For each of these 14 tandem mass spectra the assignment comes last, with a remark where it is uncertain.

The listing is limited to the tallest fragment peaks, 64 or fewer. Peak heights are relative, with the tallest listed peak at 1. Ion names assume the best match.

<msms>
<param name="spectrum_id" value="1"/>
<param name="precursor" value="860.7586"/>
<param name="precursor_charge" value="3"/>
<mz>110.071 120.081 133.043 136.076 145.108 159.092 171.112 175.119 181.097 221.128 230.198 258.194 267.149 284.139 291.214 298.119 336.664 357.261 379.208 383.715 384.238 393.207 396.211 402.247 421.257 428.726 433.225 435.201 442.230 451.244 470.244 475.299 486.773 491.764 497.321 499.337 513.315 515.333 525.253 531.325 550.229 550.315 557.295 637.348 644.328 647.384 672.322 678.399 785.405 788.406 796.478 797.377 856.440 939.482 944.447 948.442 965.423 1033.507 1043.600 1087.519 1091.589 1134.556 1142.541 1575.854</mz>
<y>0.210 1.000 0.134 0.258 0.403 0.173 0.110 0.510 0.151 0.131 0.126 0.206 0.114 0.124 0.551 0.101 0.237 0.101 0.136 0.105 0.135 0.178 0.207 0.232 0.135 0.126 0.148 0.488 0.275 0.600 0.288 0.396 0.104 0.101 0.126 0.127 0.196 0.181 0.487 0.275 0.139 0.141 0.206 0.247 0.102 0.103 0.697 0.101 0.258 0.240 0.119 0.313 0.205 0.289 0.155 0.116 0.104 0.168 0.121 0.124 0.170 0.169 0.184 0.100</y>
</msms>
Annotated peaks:
- 291.214: y1 +K[iTRAQ4plex]
- 451.244: y2 +C[Carbamidomethyl]
- 550.315: y3 +V
- 637.348: y4 +S
- 797.377: y5 +C[Carbamidomethyl]
- 944.447: y6 +F
- 1142.541: y8 +PT
- 396.211: b2 +[iTRAQ4plex]-NH
- 525.253: b3 +E
- 672.322: b4 +F
- 336.664: b4++
- 785.405: b5 +I
- 393.207: b5++
- 856.440: b6 +A
- 428.726: b6++
- 267.149: y3-NH3++
- 939.482: b7-H2O
- 470.244: b7-H2O++
- 1087.519: b8-NH3
- 644.328: a4
- 110.071: immonium H
- 120.081: immonium F
- 133.043: immonium C(cam)
- 145.108: whole tag
Likeliest peptide: [iTRAQ4plex]-NHEFIATFFGQPTFC[Carbamidomethyl]SVC[Carbamidomethyl]K[iTRAQ4plex] at M+2 0.99

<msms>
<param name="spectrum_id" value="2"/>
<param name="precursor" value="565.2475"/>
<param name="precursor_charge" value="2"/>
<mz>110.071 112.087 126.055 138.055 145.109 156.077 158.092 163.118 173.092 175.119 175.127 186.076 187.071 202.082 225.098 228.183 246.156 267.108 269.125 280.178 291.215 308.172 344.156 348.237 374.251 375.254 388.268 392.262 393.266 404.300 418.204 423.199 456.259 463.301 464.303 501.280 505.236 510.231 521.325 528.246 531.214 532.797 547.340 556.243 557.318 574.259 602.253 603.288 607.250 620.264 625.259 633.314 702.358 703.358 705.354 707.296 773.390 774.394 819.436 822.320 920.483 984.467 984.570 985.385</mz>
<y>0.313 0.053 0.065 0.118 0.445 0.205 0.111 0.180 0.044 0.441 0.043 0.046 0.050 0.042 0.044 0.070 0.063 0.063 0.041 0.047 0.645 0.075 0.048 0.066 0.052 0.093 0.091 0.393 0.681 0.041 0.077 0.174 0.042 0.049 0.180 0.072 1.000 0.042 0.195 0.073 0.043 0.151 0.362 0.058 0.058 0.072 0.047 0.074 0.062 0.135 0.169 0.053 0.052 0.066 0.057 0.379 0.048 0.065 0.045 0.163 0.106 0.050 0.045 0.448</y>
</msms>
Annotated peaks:
- 175.119: y1 +R
- 418.204: y4 +GGE
- 505.236: y5 +S
- 620.264: y6 +N[Deamidated]
- 707.296: y7 +S
- 822.320: y8 +D
- 308.172: b1 +[iTRAQ4plex]-Y
- 423.199: b2 +D
- 510.231: b3 +S
- 625.259: b4 +N[Deamidated]
- 158.092: y1-NH3
- 344.156: y3-NH3
- 602.253: y6-H2O
- 607.250: b4-H2O
- 280.178: a1
- 556.243: parent-H2O++
- 202.082: int. SGG
- 112.087: immonium R-NH3
- 145.109: whole tag
Likeliest peptide: [iTRAQ4plex]-YDSN[Deamidated]SGGER 0.99

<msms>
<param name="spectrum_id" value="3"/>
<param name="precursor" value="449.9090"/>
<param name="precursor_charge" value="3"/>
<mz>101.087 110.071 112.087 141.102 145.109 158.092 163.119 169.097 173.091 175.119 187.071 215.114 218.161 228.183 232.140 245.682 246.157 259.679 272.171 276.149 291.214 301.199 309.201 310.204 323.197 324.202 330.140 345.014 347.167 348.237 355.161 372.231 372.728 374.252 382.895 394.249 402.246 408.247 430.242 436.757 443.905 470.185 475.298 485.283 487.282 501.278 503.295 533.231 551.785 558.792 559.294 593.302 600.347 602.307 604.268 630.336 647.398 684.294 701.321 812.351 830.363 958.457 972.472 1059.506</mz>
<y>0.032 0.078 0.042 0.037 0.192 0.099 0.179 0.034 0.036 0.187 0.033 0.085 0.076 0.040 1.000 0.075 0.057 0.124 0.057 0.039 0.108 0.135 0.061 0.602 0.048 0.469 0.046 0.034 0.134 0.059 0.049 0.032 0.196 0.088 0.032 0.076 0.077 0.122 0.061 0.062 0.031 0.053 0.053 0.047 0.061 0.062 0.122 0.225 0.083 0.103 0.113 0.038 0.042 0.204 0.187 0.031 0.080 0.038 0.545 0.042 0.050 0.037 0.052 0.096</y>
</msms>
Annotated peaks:
- 175.119: y1 +R
- 232.140: y2 +G
- 347.167: y3 +N[Deamidated]
- 533.231: y5 +GE
- 604.268: y6 +A
- 701.321: y7 +P
- 830.363: y8 +E
- 551.785: y9++ +K[iTRAQ4plex]
- 246.157: b1 +[iTRAQ4plex]-T
- 259.679: b2++ +K[iTRAQ4plex]
- 647.398: b3 +E
- 324.202: b3++
- 372.728: b4++ +P
- 408.247: b5++ +A
- 436.757: b6++ +G
- 501.278: b7++ +E
- 558.792: b8++ +N[Deamidated]
- 158.092: y1-NH3
- 215.114: y2-NH3
- 330.140: y3-NH3
- 684.294: y7-NH3
- 812.351: y8-H2O
- 218.161: a1
- 443.905: parent-H2O+++
- 141.102: int. PA-CO
- 169.097: int. PA
- 187.071: int. GE
- 355.161: int. EPAG
- 374.252: int. K[iTRAQ4plex]E-CO
- 402.246: int. K[iTRAQ4plex]E
- 470.185: int. PAGEN[Deamidated]
- 112.087: immonium R-NH3
- 145.109: whole tag
- 559.294: b8++ isotope
Likeliest peptide: [iTRAQ4plex]-TK[iTRAQ4plex]EPAGEN[Deamidated]GR 0.99

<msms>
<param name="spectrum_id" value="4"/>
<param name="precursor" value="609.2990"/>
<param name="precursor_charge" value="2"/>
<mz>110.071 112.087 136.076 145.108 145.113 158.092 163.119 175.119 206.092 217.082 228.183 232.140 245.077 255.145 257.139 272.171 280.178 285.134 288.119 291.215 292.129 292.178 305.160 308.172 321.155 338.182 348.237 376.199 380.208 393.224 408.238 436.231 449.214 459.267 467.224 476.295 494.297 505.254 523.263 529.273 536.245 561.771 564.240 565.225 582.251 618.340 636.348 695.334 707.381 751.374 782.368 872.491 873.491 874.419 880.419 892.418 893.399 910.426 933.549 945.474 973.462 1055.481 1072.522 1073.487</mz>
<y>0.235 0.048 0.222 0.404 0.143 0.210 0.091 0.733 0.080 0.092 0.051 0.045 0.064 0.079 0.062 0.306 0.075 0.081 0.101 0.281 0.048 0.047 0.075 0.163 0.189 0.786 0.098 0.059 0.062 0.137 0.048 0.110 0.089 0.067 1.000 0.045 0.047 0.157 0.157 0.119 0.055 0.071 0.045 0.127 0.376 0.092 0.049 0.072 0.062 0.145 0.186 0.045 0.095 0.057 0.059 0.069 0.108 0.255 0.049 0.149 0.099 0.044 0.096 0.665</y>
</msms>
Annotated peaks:
- 175.119: y1 +R
- 338.182: y2 +Y
- 467.224: y3 +E
- 582.251: y4 +N[Deamidated]
- 695.334: y5 +L
- 782.368: y6 +S
- 910.426: y7 +Q
- 308.172: b1 +[iTRAQ4plex]-Y
- 436.231: b2 +Q
- 523.263: b3 +S
- 636.348: b4 +L
- 751.374: b5 +N[Deamidated]
- 880.419: b6 +E
- 158.092: y1-NH3
- 321.155: y2-NH3
- 449.214: y3-H2O
- 564.240: y4-H2O
- 565.225: y4-NH3
- 892.418: y7-H2O
- 893.399: y7-NH3
- 505.254: b3-H2O
- 618.340: b4-H2O
- 280.178: a1
- 408.238: a2
- 217.082: int. N[Deamidated]E-CO
- 245.077: int. N[Deamidated]E
- 112.087: immonium R-NH3
- 136.076: immonium Y
- 145.108: whole tag
Likeliest peptide: [iTRAQ4plex]-YQSLN[Deamidated]EYR 0.99

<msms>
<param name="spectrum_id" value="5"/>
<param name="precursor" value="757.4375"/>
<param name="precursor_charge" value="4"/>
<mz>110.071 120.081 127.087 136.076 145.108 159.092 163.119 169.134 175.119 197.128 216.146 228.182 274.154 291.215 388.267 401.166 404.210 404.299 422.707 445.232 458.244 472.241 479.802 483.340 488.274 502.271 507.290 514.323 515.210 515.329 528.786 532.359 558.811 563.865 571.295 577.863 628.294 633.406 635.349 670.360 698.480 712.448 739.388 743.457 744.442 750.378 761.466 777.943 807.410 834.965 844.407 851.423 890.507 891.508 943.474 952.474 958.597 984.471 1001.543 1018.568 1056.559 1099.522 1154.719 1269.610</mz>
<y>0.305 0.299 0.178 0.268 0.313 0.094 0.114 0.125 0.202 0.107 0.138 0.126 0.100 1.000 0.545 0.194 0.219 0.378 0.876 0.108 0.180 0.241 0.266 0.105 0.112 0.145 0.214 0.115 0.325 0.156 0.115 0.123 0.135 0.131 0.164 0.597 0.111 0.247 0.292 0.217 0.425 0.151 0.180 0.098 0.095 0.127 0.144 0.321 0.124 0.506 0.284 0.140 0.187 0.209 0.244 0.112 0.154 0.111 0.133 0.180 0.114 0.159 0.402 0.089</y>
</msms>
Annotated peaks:
- 291.215: y1 +K[iTRAQ4plex]
- 404.299: y2 +L
- 532.359: y3 +Q
- 633.406: y4 +T
- 761.466: y5 +Q
- 890.507: y6 +E
- 1018.568: y7 +Q
- 216.146: b1 +[iTRAQ4plex]-A
- 698.480: b4 +PLK[iTRAQ4plex]
- 958.597: b6 +PY
- 479.802: b6++
- 1154.719: b8 +PV
- 577.863: b8++
- 777.943: b12++
- 834.965: b13++ +N
- 891.508: b14++ +I
- 515.329: y3-NH3
- 743.457: y5-H2O
- 744.442: y5-NH3
- 1001.543: y7-NH3
- 169.134: int. PV-CO
- 197.128: int. PV
- 401.166: int. PTSD
- 483.340: int. PLK[iTRAQ4plex]
- 515.210: int. PTSDN
- 628.294: int. PTSDNI
- 136.076: immonium Y
- 145.108: whole tag
Likeliest peptide: [iTRAQ4plex]-APLK[iTRAQ4plex]PYPVPTSDNILIQEQTQLK[iTRAQ4plex] at M+1 0.99

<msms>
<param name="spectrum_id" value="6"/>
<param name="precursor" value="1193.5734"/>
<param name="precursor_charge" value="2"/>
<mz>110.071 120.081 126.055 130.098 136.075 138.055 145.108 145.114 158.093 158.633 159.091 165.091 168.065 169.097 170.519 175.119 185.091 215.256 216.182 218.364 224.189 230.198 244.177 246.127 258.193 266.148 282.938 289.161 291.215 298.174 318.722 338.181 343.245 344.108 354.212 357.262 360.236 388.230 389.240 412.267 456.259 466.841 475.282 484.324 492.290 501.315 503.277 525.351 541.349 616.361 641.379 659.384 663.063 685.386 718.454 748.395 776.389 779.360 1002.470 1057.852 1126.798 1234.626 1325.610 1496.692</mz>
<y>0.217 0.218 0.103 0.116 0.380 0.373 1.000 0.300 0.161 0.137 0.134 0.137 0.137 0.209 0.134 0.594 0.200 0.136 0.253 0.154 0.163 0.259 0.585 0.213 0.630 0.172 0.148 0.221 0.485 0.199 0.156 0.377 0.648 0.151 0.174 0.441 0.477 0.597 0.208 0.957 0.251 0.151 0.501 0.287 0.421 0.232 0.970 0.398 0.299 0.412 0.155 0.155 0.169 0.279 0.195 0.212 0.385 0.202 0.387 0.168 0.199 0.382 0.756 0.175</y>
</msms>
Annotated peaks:
- 175.119: y1 +R
- 338.181: y2 +Y
- 1002.470: y7
- 1325.610: y10 +PPE
- 1496.692: y12 +GN
- 244.177: b1 +[iTRAQ4plex]-V
- 343.245: b2 +V
- 503.277: b3 +C[Carbamidomethyl]
- 616.361: b4 +I
- 776.389: b5 +C[Carbamidomethyl]
- 158.093: y1-NH3
- 216.182: a1
- 475.282: a3
- 748.395: a5
- 120.081: immonium F
- 136.075: immonium Y
- 159.091: immonium W
- 145.108: whole tag
Likeliest peptide: [iTRAQ4plex]-VVC[Carbamidomethyl]IC[Carbamidomethyl]LGNPPETFTWEYR at M+1 0.75 / [iTRAQ4plex]-VVC[Carbamidomethyl]IC[Carbamidomethyl]LGN[Deamidated]PPETFTWEYR 0.25

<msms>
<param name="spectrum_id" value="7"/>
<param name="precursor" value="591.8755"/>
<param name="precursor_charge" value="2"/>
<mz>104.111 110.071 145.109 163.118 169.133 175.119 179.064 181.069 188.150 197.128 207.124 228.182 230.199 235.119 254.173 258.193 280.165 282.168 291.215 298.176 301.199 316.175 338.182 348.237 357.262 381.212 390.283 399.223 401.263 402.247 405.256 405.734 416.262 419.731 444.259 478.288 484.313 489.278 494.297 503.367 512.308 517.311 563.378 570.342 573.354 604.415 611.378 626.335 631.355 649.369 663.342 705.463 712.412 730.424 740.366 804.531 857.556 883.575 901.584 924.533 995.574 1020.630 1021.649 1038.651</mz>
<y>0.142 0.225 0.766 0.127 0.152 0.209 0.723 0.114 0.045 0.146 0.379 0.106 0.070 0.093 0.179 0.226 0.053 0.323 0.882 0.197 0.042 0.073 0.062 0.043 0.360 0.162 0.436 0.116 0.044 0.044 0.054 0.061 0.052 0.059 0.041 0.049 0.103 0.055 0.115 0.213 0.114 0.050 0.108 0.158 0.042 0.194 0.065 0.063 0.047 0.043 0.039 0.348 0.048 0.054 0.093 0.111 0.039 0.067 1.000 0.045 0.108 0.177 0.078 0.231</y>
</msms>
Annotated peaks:
- 291.215: y1 +K[iTRAQ4plex]
- 390.283: y2 +V
- 503.367: y3 +L
- 604.415: y4 +T
- 705.463: y5 +T
- 804.531: y6 +V
- 901.584: y7 +P
- 282.168: b1 +[iTRAQ4plex]-H
- 478.288: b3 +PV
- 883.575: y7-H2O
- 254.173: a1
- 280.165: int. PVT-H2O
- 298.176: int. PVT
- 399.223: int. PVTT
- 512.308: int. PVTTL
- 611.378: int. PVTTLV
- 110.071: immonium H
- 145.109: whole tag
Likeliest peptide: [iTRAQ4plex]-HPVTTLVK[iTRAQ4plex] 0.99

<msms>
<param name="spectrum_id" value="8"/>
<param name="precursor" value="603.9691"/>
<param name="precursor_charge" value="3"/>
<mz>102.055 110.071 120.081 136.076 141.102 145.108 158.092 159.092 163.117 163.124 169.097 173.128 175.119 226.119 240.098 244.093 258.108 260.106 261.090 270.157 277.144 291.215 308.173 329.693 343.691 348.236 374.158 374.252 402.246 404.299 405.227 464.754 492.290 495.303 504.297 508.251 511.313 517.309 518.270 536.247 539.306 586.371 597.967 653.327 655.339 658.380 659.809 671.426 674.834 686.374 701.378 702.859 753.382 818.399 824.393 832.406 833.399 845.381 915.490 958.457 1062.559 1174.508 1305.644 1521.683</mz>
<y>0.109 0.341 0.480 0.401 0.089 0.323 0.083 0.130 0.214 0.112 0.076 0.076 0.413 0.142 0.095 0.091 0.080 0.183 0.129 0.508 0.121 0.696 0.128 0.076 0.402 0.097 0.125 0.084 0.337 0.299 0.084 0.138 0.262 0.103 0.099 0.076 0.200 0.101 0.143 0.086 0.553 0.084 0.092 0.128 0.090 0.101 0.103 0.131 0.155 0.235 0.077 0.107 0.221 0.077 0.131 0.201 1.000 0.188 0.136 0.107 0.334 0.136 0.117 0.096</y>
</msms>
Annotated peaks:
- 291.215: y1 +K[iTRAQ4plex]
- 348.236: y2 +G
- 492.290: y4 +GS
- 845.381: y7 +SE[Cation:Na]D
- 958.457: y8 +L
- 1305.644: y11 +SFL
- 653.327: y11++
- 702.859: y12++ +V
- 753.382: y13++ +T
- 277.144: a1
- 597.967: parent-H2O+++
- 120.081: immonium F
- 145.108: whole tag
Likeliest peptide: [iTRAQ4plex]-C[Carbamidomethyl]TVSFLLSEDGSGK[iTRAQ4plex] and a sodium ion in place of a proton (+21.982 Da), position not fixed by the fragments 0.90

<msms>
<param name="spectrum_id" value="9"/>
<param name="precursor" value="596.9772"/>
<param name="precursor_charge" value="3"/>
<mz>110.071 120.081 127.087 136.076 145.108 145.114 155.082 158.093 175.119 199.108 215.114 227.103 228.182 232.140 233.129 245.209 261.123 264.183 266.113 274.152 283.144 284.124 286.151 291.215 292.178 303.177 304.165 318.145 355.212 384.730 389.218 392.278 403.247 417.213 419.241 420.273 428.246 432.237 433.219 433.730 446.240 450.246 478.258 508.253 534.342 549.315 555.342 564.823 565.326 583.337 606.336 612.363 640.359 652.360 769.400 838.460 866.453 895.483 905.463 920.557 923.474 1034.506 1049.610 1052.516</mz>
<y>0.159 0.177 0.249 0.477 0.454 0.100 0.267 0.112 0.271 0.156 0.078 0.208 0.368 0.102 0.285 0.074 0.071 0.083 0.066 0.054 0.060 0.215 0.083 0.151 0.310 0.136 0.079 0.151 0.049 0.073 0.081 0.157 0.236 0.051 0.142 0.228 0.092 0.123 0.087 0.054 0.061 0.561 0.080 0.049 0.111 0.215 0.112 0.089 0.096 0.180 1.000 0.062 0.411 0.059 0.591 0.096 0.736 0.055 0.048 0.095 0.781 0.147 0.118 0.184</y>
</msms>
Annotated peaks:
- 175.119: y1 +R
- 232.140: y2 +G
- 303.177: y3 +A
- 450.246: y4 +F
- 549.315: y5 +V
- 606.336: y6 +G
- 769.400: y7 +Y
- 1052.516: y10 +EGP
- 420.273: b2 +[iTRAQ4plex]-KF
- 583.337: b3 +Y
- 640.359: b4 +G
- 866.453: b6 +PE
- 433.730: b6++
- 923.474: b7 +G
- 158.093: y1-NH3
- 215.114: y2-NH3
- 286.151: y3-NH3
- 432.237: y4-H2O
- 433.219: y4-NH3
- 1034.506: y10-H2O
- 403.247: b2-NH3
- 565.326: b3-H2O
- 905.463: b7-H2O
- 245.209: a1
- 392.278: a2
- 555.342: a3
- 612.363: a4
- 838.460: a6
- 895.483: a7
- 127.087: int. GP-CO
- 155.082: int. GP
- 199.108: int. PE-CO
- 227.103: int. PE
- 233.129: int. PY-CO
- 261.123: int. PY
- 266.113: int. GPE-H2O
- 284.124: int. GPE
- 304.165: int. GVF
- 318.145: int. YGP
- 417.213: int. PYGV
- 120.081: immonium F
- 136.076: immonium Y
- 145.108: whole tag
Likeliest peptide: [iTRAQ4plex]-KFYGPEGPYGVFAGR 0.55 / K[iTRAQ4plex]FYGPEGPYGVFAGR 0.45

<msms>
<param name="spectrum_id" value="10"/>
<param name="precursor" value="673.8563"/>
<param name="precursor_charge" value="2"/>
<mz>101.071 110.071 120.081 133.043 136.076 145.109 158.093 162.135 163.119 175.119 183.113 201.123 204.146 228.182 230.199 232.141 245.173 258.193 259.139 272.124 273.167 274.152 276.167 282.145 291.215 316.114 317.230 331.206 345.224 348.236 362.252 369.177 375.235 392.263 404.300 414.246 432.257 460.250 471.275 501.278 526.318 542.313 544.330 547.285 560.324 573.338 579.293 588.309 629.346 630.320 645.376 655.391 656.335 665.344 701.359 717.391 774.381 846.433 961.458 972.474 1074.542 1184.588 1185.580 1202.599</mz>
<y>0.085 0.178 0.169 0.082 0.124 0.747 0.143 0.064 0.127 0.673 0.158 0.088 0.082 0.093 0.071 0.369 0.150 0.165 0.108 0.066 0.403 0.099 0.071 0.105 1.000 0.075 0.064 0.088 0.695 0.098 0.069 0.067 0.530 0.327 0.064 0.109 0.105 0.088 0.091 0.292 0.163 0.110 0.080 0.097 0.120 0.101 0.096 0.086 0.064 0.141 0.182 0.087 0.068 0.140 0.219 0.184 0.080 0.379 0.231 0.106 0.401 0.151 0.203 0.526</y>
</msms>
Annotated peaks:
- 175.119: y1 +R
- 276.167: y2 +T
- 375.235: y3 +V
- 547.285: y5 +GN[Deamidated]
- 717.391: y7 +AV
- 846.433: y8 +E
- 961.458: y9 +D
- 1074.542: y10 +L
- 273.167: b1 +[iTRAQ4plex]-Q
- 501.278: b3 +LD
- 630.320: b4 +E
- 701.359: b5 +A
- 972.474: b8 +VGN[Deamidated]
- 158.093: y1-NH3
- 259.139: y2-NH3
- 245.173: a1
- 665.344: parent-NH3++
- 272.124: int. VGN[Deamidated]
- 316.114: int. DEA
- 101.071: immonium Q
- 145.109: whole tag
Likeliest peptide: [iTRAQ4plex]-QLDEAVGN[Deamidated]VTR 0.99

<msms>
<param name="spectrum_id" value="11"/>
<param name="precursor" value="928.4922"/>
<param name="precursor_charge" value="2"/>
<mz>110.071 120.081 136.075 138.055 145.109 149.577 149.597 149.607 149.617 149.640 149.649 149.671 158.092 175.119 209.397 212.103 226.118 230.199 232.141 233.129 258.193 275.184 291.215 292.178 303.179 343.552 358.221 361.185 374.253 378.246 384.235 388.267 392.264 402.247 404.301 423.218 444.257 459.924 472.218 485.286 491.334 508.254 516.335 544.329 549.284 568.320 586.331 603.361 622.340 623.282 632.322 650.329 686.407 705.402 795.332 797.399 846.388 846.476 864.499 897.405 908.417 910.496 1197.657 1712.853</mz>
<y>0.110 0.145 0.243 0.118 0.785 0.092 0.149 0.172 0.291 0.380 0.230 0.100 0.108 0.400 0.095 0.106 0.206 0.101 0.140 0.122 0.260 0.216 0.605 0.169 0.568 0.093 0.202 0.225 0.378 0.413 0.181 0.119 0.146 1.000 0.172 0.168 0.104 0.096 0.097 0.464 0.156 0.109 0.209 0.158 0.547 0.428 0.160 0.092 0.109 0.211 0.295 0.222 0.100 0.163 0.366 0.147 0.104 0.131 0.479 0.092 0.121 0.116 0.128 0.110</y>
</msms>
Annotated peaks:
- 291.215: y1 +K[iTRAQ4plex]
- 378.246: y2 +S
- 491.334: y3 +L
- 232.141: b1 +[iTRAQ4plex]-S
- 361.185: b2 +E
- 508.254: b3 +F
- 623.282: b4 +D
- 795.332: b6 +GD
- 908.417: b7 +L
- 120.081: immonium F
- 145.109: whole tag
Likeliest peptide: [iTRAQ4plex]-SEFDGDLQSQLLSK[iTRAQ4plex] at M+1 0.99

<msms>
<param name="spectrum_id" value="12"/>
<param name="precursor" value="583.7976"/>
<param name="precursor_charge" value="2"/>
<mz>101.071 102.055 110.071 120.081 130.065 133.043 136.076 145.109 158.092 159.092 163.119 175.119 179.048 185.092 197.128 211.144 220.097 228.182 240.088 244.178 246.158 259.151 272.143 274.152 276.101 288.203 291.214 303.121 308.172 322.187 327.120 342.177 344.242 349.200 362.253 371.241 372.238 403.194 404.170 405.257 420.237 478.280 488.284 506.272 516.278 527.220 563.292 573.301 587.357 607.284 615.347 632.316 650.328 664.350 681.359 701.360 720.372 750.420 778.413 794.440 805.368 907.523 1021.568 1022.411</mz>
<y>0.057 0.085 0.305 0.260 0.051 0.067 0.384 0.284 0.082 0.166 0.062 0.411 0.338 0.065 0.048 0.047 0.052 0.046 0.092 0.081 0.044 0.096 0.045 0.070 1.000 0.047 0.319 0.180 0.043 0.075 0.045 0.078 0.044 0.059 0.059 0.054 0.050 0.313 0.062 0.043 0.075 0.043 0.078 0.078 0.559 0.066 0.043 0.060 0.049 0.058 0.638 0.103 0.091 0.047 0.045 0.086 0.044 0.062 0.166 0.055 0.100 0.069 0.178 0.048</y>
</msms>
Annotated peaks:
- 179.048: y1 +C[Carbamidomethyl]
- 276.101: y2 +P
- 274.152: b1 +[iTRAQ4plex]-E
- 403.194: b2 +E
- 516.278: b3 +I
- 615.347: b4 +V
- 778.413: b5 +Y
- 246.158: a1
- 488.284: a3
- 750.420: a5
- 211.144: int. LP
- 102.055: immonium E
- 133.043: immonium C(cam)
- 136.076: immonium Y
- 145.109: whole tag
Likeliest peptide: [iTRAQ4plex]-EEIVYLPC[Carbamidomethyl] 0.99

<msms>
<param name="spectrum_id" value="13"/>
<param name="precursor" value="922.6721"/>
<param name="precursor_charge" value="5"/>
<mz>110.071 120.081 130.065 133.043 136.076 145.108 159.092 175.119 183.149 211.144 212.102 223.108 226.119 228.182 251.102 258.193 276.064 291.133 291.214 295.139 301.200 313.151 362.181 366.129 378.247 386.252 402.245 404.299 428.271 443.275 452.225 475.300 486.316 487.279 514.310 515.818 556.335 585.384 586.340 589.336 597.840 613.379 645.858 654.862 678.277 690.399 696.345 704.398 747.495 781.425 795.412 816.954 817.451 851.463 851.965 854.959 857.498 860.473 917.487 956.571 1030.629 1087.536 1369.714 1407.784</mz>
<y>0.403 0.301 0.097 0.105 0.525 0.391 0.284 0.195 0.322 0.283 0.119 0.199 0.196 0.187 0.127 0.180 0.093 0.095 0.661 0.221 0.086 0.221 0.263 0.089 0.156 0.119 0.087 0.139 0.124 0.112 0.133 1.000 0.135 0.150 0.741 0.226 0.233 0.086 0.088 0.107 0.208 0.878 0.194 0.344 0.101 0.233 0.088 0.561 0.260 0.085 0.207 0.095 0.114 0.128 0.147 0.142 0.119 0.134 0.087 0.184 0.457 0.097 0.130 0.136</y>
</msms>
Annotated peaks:
- 291.214: y1 +K[iTRAQ4plex]
- 378.247: y2 +S
- 475.300: y3 +P
- 747.495: y4 +K[iTRAQ4plex]
- 1030.629: y6 +PW
- 515.818: y6++
- 781.425: y11++
- 854.959: y12++ +F
- 258.193: b1 +[iTRAQ4plex]-L
- 386.252: b2 +Q
- 443.275: b3 +G
- 514.310: b4 +A
- 613.379: b5 +V
- 857.498: b7 +PF
- 956.571: b8 +V
- 597.840: b10++ +HT
- 654.862: b11++ +N
- 1407.784: b12 +V
- 704.398: b12++
- 816.954: b14++ +PQ
- 860.473: b15++ +S
- 645.858: b11-H2O++
- 851.463: b15-H2O++
- 851.965: b15-NH3++
- 486.316: a4
- 585.384: a5
- 183.149: int. PL-CO
- 211.144: int. PL
- 212.102: int. NP
- 223.108: int. SY-CO
- 226.119: int. PQ
- 251.102: int. SY
- 276.064: int. DC[Carbamidomethyl]
- 295.139: int. PQS-H2O
- 313.151: int. PQS
- 366.129: int. SYD
- 452.225: int. VHTN
- 556.335: int. PWK[iTRAQ4plex]
- 696.345: int. PFVHTN
- 110.071: immonium H
- 120.081: immonium F
- 133.043: immonium C(cam)
- 136.076: immonium Y
- 159.092: immonium W
- 145.108: whole tag
- 817.451: b14++ isotope
Likeliest peptide: [iTRAQ4plex]-LQGAVPFVHTNVPQSMLSYDC[Carbamidomethyl]SNPLFGQTMNPWK[iTRAQ4plex]PSK[iTRAQ4plex] at M+1 0.95

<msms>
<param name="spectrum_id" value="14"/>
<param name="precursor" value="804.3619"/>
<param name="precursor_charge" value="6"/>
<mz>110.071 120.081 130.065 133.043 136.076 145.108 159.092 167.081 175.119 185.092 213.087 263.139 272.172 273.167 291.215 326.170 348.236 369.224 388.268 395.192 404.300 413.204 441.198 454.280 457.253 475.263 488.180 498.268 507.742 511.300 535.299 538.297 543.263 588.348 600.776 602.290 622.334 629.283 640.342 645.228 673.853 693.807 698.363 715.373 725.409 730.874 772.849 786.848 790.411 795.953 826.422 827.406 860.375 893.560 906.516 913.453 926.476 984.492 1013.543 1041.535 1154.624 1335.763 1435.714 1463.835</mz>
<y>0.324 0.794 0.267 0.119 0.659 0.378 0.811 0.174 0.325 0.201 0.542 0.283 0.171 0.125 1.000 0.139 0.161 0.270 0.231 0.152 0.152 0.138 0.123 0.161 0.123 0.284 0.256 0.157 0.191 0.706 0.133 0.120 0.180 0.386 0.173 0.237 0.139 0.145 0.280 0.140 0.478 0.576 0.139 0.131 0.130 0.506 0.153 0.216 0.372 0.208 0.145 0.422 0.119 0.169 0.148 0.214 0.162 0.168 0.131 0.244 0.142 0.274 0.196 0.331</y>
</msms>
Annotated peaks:
- 291.215: y1 +K[iTRAQ4plex]
- 454.280: y2 +Y
- 511.300: y3 +G
- 640.342: y4 +E
- 826.422: y5 +W
- 913.453: y6 +S
- 984.492: y7 +A
- 475.263: b4
- 588.348: b5 +I
- 725.409: b6 +H
- 507.742: b8++ +C[Carbamidomethyl]E
- 543.263: b9++ +A
- 600.776: b10++ +N[Deamidated]
- 629.283: b11++ +G
- 693.807: b12++ +E
- 786.848: b13++ +W
- 860.375: b14++ +F
- 622.334: y4-H2O
- 457.253: b4-H2O
- 167.081: int. PS-H2O
- 185.092: int. PS
- 213.087: int. PD
- 326.170: int. IPD
- 413.204: int. PDIS
- 488.180: int. N[Deamidated]GEW
- 110.071: immonium H
- 120.081: immonium F
- 133.043: immonium C(cam)
- 136.076: immonium Y
- 159.092: immonium W
- 145.108: whole tag
Likeliest peptide: [iTRAQ4plex]-GSSVIHC[Carbamidomethyl]EAN[Deamidated]GEWFPSIPTC[Carbamidomethyl]EPNGC[Carbamidomethyl]TNIPDISYASWEGYK[iTRAQ4plex] at M+2 0.90

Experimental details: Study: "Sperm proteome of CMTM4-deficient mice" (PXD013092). The sample comes from Mus musculus. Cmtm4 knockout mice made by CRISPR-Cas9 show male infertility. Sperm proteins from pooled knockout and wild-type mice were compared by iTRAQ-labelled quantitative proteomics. Conditions of this sample: material: sperm; itraq mix: Cmtm4 knockout and wild type. The protease used was trypsin. The experiment used Q Exactive as its mass spectrometer.